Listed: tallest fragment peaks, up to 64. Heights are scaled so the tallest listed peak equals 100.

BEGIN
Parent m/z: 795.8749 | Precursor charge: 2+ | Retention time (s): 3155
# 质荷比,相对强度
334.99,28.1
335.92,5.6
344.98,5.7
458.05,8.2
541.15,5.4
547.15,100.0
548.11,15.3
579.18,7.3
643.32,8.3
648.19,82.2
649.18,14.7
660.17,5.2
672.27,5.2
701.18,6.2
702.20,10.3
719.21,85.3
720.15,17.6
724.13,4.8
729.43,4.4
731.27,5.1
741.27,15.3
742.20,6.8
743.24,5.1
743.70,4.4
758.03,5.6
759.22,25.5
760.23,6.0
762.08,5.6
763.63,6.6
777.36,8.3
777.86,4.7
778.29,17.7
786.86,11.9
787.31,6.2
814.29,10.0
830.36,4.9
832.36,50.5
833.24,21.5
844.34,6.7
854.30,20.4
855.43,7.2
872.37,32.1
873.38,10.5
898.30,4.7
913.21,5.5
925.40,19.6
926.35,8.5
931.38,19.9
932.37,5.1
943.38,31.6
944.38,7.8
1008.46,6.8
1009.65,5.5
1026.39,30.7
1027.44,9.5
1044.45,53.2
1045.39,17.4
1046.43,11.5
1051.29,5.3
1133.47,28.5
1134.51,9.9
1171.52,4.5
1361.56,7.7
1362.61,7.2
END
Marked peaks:
- y2, 334.99
- y4, 547.15
- y5, 648.19
- y6, 719.21
- y7, 832.36
- y8, 931.38
- y9, 1046.43
- y10, 1133.47
- y12, 1361.56
- b3, 344.98
- b4, 458.05
- b6, 660.17
- b7, 759.22
- b8, 872.37
- b9, 943.38
- b10, 1044.45
- y6-H2O, 701.18
- y6-NH3, 702.20
- y7-H2O, 814.29
- y12-H2O 2+, 672.27
- b6-NH3, 643.32
- b7-H2O, 741.27
- b8-H2O, 854.30
- b9-H2O, 925.40
- b10-H2O, 1026.39
- a7, 731.27
- a8, 844.34
- prec-H2O 2+, 786.86
- y4 M+1, 548.11
- y5 M+1, 649.18
- y6 M+1, 720.15
- b7 M+1, 760.23
- y7 M+1, 833.24
- b8 M+1, 873.38
- y8 M+1, 932.37
- b9 M+1, 944.38
- b10 M+1, 1045.39
- y10 M+1, 1134.51
- y12 M+1, 1362.61
Leading candidate: TQDISDVIATPDC(+57.02)R, probability 0.99
Mods: carbamidomethylation on C13; Calculated monoisotopic mass: 1589.7355 Da; Share of listed intensity explained: 84%; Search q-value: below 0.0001; Source protein: Substrate-binding domain-containing protein (HLI17_02635, A0A7Y2R0S8); Location: 165-178; Measured neutral mass: 1589.735 Da; Stretches of unproven order: T1-Q2, P11-D12, C13-R14

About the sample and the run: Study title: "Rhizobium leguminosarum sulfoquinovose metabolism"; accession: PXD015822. This one is from Rhizobium cf. leguminosarum. Recorded for this sample: material: whole cell lysate; treatment: sulfoquinovose. The peptides come from proteins digested with trypsin. For these measurements the instrument was LTQ Orbitrap Elite and fragmentation was done by CID. Fragment m/z values are accurate only to about 0.5.